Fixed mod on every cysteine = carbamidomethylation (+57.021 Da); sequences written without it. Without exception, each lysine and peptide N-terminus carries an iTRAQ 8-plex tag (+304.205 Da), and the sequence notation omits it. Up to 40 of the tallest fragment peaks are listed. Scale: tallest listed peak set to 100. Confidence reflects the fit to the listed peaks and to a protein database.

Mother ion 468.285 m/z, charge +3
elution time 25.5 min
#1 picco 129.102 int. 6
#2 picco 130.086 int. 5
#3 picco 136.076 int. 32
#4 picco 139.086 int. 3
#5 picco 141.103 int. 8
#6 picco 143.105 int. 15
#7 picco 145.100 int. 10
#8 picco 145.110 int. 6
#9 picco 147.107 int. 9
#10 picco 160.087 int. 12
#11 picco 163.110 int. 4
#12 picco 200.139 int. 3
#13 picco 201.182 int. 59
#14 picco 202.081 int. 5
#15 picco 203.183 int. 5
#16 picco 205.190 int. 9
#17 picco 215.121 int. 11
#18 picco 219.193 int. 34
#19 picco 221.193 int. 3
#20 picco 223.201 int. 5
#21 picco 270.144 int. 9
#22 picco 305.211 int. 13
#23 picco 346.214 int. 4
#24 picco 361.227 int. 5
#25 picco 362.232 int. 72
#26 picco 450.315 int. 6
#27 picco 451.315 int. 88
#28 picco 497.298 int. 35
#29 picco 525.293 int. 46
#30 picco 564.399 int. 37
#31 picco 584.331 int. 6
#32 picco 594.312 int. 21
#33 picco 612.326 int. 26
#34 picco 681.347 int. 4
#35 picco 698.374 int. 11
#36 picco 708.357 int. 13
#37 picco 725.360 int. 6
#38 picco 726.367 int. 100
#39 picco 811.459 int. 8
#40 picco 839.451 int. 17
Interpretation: GYSNLLK
Probability correct: 0.99
Not ruled out: none
Mods: only the fixed ones; Elemental formula: C50[13C]14H107N15[15N]2O17; Theoretical neutral mass: 1401.8441 Da; Intensity explained: 69%; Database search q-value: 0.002; Protein match: Probable ATP-dependent RNA helicase DDX5 (Ddx5, Q61656); Protein's organism: Mus musculus; Neutral mass: 1401.833 Da; Residues the ladder does not order: none
Peaks accounted for: Y immonium 136.076; int. SN 202.081; tag ion 305.211; b1 362.232; y1 451.315; a2 497.298; b2 525.293; y2 564.399; a3 584.331; b3-H2O 594.312; b3 612.326; a4 698.374; b4-H2O 708.357; b4 726.367; a5 811.459; b5 839.451

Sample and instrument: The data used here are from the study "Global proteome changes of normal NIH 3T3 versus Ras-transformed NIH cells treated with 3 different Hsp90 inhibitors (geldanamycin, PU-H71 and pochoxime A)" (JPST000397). The analysed material came from Mus musculus. Cell pellets after 24 h inhibitor or DMSO treatment; tryptic digestion, iTRAQ 8-plex labelling, peptide fractionation, LC-MS/MS on TripleTOF 5600, quantification with ProteinPilot. Experimental condition: material: cultured fibroblast cells; time: 24 h treatment; medium: DMEM with 10% fetal bovine serum; mixed in run: normal NIH-3T3 and Ras-transformed NIH-3T3 cells treated with vehicle (DMSO), geldanamycin, PU-H71 or pochoxime A. The proteins were cleaved with trypsin. Acquisition instrument: TripleTOF 5600.